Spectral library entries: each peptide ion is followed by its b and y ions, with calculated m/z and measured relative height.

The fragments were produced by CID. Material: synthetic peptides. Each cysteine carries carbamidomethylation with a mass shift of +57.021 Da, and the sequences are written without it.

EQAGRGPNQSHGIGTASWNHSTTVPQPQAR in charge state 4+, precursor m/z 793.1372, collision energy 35
236.137	1	y4^2+
246.156	3	y2
258.108	6	b2
271.638	3	b5^2+
329.146	6	b3
348.675	17	b7^2+
348.693	17	y6^2+
374.215	7	y3
386.167	1	b4
388.183	1	b11^3+
398.227	7	y7^2+
407.190	1	b12^3+
463.892	1	b14^3+
469.726	7	b9^2+
471.267	86	y4
513.242	4	b10^2+
521.254	6	b16^3+
536.934	7	y14^3+
542.268	10	b5
550.264	21	b17^3+
560.613	3	y15^3+
581.771	115	b11^2+
599.290	19	b6
599.326	19	y5
610.282	105	b12^2+
611.320	50	y11^2+
612.291	9	b18^3+
613.303	5	y17^3+
650.305	7	b19^3+
650.998	5	y18^3+
666.824	91	b13^2+
668.342	18	y12^2+
670.005	8	y19^3+
695.335	31	b14^2+
696.342	999	b7
696.379	999	y6
715.691	80	y20^3+
725.002	325	b21^3+
744.702	18	y21^3+
745.858	20	b15^2+
758.685	87	b22^3+
761.381	79	y13^2+
781.377	152	b16^2+
795.447	3	y7
810.385	67	b8
825.390	106	b24^3+
825.402	106	y23^3+
840.416	18	y15^2+
857.741	10	b25^3+
857.753	10	y24^3+
876.760	20	y25^3+
890.940	20	y16^2+
896.495	125	y8
900.427	53	b26^3+
917.933	20	b18^2+
919.451	175	y17^2+
938.444	26	b9
947.801	34	y27^3+
971.480	85	y28^3+
974.954	225	b19^2+
975.464	225	b28^3+
975.993	120	y18^2+
997.543	214	y9
1004.503	161	y19^2+
1014.166	3	y29^3+
1025.476	46	b10
1043.484	30	b20^2+
1073.033	35	y20^2+
1084.575	159	y10
1116.549	27	y21^2+
1162.535	11	b11
1180.578	2	y22^2+
1188.047	3	b23^2+
1219.556	13	b12
1221.633	18	y11
1237.581	34	b24^2+
1237.600	34	y23^2+
1314.637	2	y25^2+
1332.640	4	b13
1335.676	2	y12
1398.663	1	b27^2+
1456.717	2	y28^2+
1490.709	1	b15
1520.746	1	y29^2+
1608.788	4	y14

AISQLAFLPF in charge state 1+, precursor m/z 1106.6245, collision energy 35
376.223	2	y3
400.219	7	b4
513.303	23	b5
523.292	3	y4
584.340	16	b6
707.413	17	y6
731.409	278	b7
835.471	2	y7
844.493	999	b8
922.503	22	y8
941.545	250	b9

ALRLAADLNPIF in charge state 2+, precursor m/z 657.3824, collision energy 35
279.170	14	y2
341.230	19	b3
356.211	2	b7^2+
376.223	300	y3
412.753	8	b8^2+
454.314	11	b4
469.775	92	b9^2+
490.266	111	y4
518.301	663	b10^2+
525.351	42	b5
565.322	15	y10^2+
574.843	999	b11^2+
596.388	61	b6
603.350	28	y5
621.864	7	y11^2+
711.415	35	b7
718.377	30	y6
789.414	27	y7
824.499	176	b8
860.451	9	y8
938.542	779	b9
973.535	17	y9
1035.595	40	b10
1129.636	4	y10
1148.679	23	b11

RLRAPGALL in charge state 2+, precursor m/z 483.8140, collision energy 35
245.186	139	y2
249.169	16	b4^2+
270.192	34	b2
316.223	7	y3
326.206	79	b6^2+
349.221	14	y7^2+
361.725	399	b7^2+
373.245	18	y4
405.763	12	y8^2+
418.267	999	b8^2+
426.294	124	b3
470.297	272	y5
497.331	72	b4
541.334	116	y6
594.383	2	b5
651.405	15	b6
697.436	83	y7
722.442	41	b7
810.520	172	y8
835.526	14	b8

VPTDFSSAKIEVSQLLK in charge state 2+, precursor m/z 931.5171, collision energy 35
260.197	4	y2
298.176	13	b3
373.281	62	y3
413.203	69	b4
465.287	10	y8^2+
467.237	6	b9^2+
501.340	41	y4
529.334	20	y9^2+
560.271	67	b5
564.853	12	y10^2+
588.301	228	b11^2+
588.372	228	y5
608.369	35	y11^2+
637.835	17	b12^2+
647.304	43	b6
651.885	24	y12^2+
681.351	22	b13^2+
687.440	250	y6
725.419	363	y13^2+
734.336	40	b7
745.380	74	b14^2+
782.933	145	y14^2+
801.922	153	b15^2+
805.373	122	b8
816.483	392	y7
833.457	207	y15^2+
858.464	130	b16^2+
881.983	999	y16^2+
933.468	26	b9
1046.552	214	b10
1057.662	365	y9
1128.699	214	y10
1175.594	266	b11
1215.731	327	y11
1274.663	220	b12
1302.763	368	y12
1361.695	52	b13
1449.831	167	y13
1489.753	75	b14
1564.858	61	y14
1602.837	126	b15
1665.906	115	y15
1715.921	62	b16
1762.958	2	y16